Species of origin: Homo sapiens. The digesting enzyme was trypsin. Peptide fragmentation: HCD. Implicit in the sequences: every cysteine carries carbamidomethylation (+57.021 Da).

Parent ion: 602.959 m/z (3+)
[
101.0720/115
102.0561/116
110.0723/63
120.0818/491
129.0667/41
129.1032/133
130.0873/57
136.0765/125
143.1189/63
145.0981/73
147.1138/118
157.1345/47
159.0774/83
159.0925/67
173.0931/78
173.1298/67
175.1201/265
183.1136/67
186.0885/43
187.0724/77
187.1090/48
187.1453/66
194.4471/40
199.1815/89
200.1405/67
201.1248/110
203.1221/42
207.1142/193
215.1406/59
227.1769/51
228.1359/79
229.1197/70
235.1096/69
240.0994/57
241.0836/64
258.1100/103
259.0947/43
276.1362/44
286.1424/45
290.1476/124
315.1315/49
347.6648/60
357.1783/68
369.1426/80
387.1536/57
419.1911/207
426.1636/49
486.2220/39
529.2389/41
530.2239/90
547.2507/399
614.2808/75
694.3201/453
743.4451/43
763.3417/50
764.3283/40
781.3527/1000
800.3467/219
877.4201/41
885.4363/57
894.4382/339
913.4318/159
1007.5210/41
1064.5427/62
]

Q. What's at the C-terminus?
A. It is arginine (R).

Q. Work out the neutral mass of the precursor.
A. Taking the proton mass 1.00728 off the m/z and then multiplying by 3 gives 1805.855 Da.

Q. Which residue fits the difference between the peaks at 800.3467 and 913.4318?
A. The gap equals 113.0851 and corresponds to leucine or isoleucine (L/I), which has a residue mass of 113.0841.

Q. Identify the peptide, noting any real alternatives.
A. AGVEEQEGLLSFQEDR (confidence 99%)

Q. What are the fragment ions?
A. 175.12 [y1]; 290.15 [y2]; 419.19 [y3]; 547.25 [y4]; 694.32 [y5]; 347.66 [y5 2+]; 781.35 [y6]; 894.44 [y7]; 1007.52 [y8]; 1064.54 [y9]; 129.07 [b2]; 228.14 [b3]; 357.18 [b4]; 486.22 [b5]; 614.28 [b6]; 800.35 [b8]; 913.43 [b9]; 529.24 [y4-H2O]; 530.22 [y4-NH3]; 763.34 [y6-H2O]; 764.33 [y6-NH3]; 101.07 [a2]; 200.14 [a3]; 885.44 [a9]; 159.08 [int. EG-CO]; 173.13 [int. LS-CO]; 183.11 [int. LS-H2O]; 187.07 [int. EG]; 199.18 [int. LL-CO]; 201.12 [int. LS]; 207.11 [int. SF-CO]; 227.18 [int. LL]; 229.12 [int. VE]; 235.11 [int. SF]; 240.10 [int. EQ-H2O]; 241.08 [int. EE-H2O]; 258.11 [int. EQ]; 259.09 [int. EE]; 276.14 [int. FQ]; 286.14 [int. GVE]; 315.13 [int. QEG]; 369.14 [int. EEQ-H2O]; 387.15 [int. EEQ]; 102.06 [Imm-E]; 120.08 [Imm-F]

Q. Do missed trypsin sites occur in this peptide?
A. No site was missed.

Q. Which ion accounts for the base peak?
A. The peak at m/z 781.3527 comes from y6, that is, the last 6 residues (SFQEDR), charge 1+.

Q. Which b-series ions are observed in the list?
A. b2, b3, b4, b5, b6, b8 and b9.

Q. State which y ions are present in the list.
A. y1, y2, y3, y4, y5, y6, y7, y8 and y9.